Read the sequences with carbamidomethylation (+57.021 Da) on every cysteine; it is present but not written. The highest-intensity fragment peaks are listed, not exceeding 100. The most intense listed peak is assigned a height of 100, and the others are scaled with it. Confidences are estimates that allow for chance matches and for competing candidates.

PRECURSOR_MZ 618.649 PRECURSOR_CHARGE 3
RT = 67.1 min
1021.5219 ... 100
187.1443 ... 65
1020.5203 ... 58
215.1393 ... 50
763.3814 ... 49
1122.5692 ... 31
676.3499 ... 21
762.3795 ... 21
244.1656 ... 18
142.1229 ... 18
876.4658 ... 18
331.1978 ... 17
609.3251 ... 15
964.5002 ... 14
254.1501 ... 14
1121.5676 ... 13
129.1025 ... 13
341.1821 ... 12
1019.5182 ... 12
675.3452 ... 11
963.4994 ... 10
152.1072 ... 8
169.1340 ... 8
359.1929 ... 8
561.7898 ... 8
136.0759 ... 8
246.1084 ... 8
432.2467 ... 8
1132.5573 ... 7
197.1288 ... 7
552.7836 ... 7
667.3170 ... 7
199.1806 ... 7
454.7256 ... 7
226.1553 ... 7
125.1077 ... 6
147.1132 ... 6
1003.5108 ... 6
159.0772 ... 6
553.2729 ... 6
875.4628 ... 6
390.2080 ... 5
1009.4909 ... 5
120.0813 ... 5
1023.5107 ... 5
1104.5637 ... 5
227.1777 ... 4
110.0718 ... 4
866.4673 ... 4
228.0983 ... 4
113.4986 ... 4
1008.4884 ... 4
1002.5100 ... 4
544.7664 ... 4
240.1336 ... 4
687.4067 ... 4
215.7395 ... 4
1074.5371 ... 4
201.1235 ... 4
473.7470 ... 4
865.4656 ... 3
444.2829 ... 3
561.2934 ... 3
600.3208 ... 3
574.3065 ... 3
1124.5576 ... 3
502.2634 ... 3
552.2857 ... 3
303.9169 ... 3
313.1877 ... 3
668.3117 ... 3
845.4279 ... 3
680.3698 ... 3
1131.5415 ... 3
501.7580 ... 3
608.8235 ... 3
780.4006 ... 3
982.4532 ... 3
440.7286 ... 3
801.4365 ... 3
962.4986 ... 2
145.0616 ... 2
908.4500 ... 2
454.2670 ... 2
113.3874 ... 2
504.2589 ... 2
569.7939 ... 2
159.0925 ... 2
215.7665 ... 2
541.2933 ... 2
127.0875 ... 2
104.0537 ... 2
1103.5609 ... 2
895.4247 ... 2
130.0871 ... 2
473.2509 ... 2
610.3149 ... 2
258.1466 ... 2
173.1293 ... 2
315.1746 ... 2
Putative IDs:
1. NRFVGINASDINYSAGR [good, 90%]
Mods: none; Matched intensity: 13%; Backbone bonds with an ion: 9 of 16; Taxon: Mus musculus; Neutral mass: 1852.925 Da; Order not shown by the fragments: N1-G5, S14-R17
Peak labels:
mz,ion
120.0813,Imm-F
136.0759,Imm-Y
390.2080,y4
553.2729,y5
574.3065,b5
667.3170,y6
687.4067,b6
762.3795,y7-H2O
763.3814,y7-NH3
780.4006,y7
801.4365,b7
895.4247,y8
982.4532,y9
1074.5371,b10
Probable co-eluting peptide: LTGSLSGWTSPK, 2+, precursor 617.33. Ions: y1 147.1132, b2 215.1393, y2 244.1656, y3 331.1978, b4 359.1929, y4 432.2467, y6 675.3452, y8 875.4628, y9 962.4986, y10 1019.5182

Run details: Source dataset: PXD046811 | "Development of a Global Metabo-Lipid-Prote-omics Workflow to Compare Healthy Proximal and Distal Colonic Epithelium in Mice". Sample origin: Mus musculus. Sample conditions: genotype: wild type; health: healthy. Peptides were generated by digestion with trypsin. Spectra from Q Exactive HF-X, fragmentation method HCD.